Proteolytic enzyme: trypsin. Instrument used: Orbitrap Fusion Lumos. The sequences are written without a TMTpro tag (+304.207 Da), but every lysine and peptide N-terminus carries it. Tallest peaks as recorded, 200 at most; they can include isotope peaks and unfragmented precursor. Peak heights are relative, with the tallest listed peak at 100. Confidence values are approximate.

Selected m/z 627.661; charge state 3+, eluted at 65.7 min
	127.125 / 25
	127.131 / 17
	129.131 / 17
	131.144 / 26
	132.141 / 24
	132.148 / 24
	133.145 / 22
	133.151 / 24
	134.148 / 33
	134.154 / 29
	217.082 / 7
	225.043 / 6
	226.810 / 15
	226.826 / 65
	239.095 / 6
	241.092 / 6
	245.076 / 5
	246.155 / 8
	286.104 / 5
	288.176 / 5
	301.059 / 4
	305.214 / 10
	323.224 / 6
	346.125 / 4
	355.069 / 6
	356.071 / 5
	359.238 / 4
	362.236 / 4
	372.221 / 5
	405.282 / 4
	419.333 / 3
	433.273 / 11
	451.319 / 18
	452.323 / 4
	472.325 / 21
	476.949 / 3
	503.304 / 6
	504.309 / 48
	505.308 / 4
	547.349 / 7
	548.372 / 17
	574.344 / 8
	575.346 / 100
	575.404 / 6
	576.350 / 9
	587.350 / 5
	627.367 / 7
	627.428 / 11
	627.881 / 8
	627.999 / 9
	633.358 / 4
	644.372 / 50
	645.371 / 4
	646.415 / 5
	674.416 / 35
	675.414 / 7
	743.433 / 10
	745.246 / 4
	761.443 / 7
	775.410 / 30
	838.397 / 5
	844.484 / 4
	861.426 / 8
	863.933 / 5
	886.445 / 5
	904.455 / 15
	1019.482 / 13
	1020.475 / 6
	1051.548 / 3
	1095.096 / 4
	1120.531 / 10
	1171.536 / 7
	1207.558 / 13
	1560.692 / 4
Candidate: GAAAVSTDEMGDIIAR
How sure: confident
Modifications: only the fixed ones
Elemental formula: C72[13C]7H134N20[15N]2O28S
Theoretical neutral mass: 1879.9634 Da
Matched intensity: 71%
Order taken from the database: A15-R16
Interpreted peaks:
127.125  reporter
127.131  reporter
129.131  reporter
131.144  reporter
132.141  reporter
132.148  reporter
133.145  reporter
133.151  reporter
134.148  reporter
134.154  reporter
217.082  internal-TD
245.076  internal-DE
246.155  y2
305.214  intact tag
346.125  internal-TDE
359.238  y3
362.236  b1
405.282  a2
433.273  b2
472.325  y4
504.309  b3
505.308  b3 M+1
547.349  a4
575.346  b4
576.350  b4 M+1
587.350  y5
644.372  y6
645.371  y6 M+1
646.415  a5
674.416  b5
675.414  b5 M+1
743.433  b6-H2O
761.443  b6
775.410  y7
844.484  b7-H2O
886.445  y8-H2O
904.455  y8
1019.482  y9
1120.531  y10
1207.558  y11